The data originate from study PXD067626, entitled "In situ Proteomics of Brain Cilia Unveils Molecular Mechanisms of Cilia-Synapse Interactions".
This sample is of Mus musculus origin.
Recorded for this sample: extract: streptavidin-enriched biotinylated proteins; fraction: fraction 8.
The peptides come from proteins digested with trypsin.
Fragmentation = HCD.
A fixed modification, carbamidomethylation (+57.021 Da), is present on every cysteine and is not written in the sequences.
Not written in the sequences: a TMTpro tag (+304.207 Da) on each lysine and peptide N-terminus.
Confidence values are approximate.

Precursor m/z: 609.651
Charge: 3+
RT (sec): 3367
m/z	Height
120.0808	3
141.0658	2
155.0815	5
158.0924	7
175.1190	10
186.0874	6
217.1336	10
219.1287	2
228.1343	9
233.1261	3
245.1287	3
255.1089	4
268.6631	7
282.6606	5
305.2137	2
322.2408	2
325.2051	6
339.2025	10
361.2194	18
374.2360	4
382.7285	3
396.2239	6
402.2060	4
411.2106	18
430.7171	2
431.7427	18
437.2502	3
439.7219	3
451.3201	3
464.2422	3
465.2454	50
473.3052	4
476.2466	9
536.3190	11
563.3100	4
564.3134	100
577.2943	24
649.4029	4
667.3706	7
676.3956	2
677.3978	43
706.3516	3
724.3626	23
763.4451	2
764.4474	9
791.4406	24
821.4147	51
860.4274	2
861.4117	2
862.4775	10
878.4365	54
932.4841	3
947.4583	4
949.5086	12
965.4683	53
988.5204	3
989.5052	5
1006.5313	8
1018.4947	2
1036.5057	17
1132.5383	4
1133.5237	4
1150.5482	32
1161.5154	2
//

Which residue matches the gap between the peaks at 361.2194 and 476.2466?
The difference is 115.0272, which corresponds to aspartate (D), residue mass 115.0269.

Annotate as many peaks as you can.
175.1190  y1 +R
361.2194  y3 +SV
476.2466  y4 +D
577.2943  y5 +T
724.3626  y6 +F
821.4147  y7 +P
411.2106  y7^2
878.4365  y8 +G
439.7219  y8^2
965.4683  y9 +S
1036.5057  y10 +A
1150.5482  y11 +N
465.2454  b1 +C
564.3134  b2 +V
677.3978  b3 +I
791.4406  b4 +N
862.4775  b5 +A
949.5086  b6 +S
1006.5313  b7 +G
158.0924  y1-NH3
706.3516  y6-H2O
402.2060  y7-H2O^2
860.4274  y8-H2O
861.4117  y8-NH3
430.7171  y8-H2O^2
947.4583  y9-H2O
1018.4947  y10-H2O
1132.5383  y11-H2O
1133.5237  y11-NH3
932.4841  b6-NH3
988.5204  b7-H2O
989.5052  b7-NH3
437.2502  a1
536.3190  a2
649.4029  a3
763.4451  a4
155.0815  GP internal
186.0874  NA internal
217.1336  PF-CO internal
228.1343  IN internal
245.1287  PF internal
120.0808  F immonium
305.2137  intact tag

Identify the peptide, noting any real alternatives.
CVINASGPFTDSVR
ID confidence: 0.99

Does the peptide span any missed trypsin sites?
Missed sites: 0.

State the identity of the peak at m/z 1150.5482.
You are looking at y11 at m/z 1150.5482, which corresponds to the last 11 residues (NASGPFTDSVR), charge 1+.

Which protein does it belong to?
Glycerol-3-phosphate dehydrogenase, mitochondrial (Gpd2, Q64521), residues 285 to 298.

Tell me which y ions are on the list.
y1, y3, y4, y5, y6, y7, y8, y9, y10 and y11.